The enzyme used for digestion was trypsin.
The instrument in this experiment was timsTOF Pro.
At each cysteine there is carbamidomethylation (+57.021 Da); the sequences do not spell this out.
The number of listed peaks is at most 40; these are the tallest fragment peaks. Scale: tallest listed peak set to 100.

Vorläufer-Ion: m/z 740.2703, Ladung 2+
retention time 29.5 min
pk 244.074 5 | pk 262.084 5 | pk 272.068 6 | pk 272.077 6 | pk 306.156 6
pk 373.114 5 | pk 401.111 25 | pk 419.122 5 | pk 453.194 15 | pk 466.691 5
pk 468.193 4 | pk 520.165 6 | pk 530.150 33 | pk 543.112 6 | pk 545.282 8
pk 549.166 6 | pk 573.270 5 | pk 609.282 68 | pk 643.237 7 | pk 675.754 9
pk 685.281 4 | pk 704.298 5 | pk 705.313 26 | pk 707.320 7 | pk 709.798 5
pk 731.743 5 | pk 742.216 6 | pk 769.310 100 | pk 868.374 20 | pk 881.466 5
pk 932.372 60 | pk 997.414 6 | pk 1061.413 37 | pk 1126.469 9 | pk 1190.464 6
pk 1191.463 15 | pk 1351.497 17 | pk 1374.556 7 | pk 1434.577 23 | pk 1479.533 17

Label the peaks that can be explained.
- 306.16: y2 +MR
- 453.19: y3 +M[+15.9949]
- 609.28: y5 +GV
- 769.31: y6 +C
- 932.37: y7 +Y
- 466.69: y7^2+
- 1061.41: y8 +E
- 1190.46: y9 +E
- 675.75: y10^2+ +C
- 419.12: b3 +ECE
- 545.28: y5-CH4SO
- 705.31: y6-CH4SO
- 868.37: y7-CH4SO
- 997.41: y8-CH4SO
- 1126.47: y9-CH4SO
- 272.07: b2-H2O
- 401.11: b3-H2O
- 530.15: b4-H2O
- 262.08: a2
- 1479.53: precursor

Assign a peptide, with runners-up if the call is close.
ECEEYCGVM[+15.9949]MR (prob. 85%); or ECEEYCGVMM[+15.9949]R (prob. 15%)
Positional isomers that this scan does not fully resolve.

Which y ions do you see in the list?
y2, y3, y5, y6, y7, y8, y9 and y10.

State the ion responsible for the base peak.
The peak at m/z 769.310 is y6: the last 6 residues (CGVMMR), charge 1+.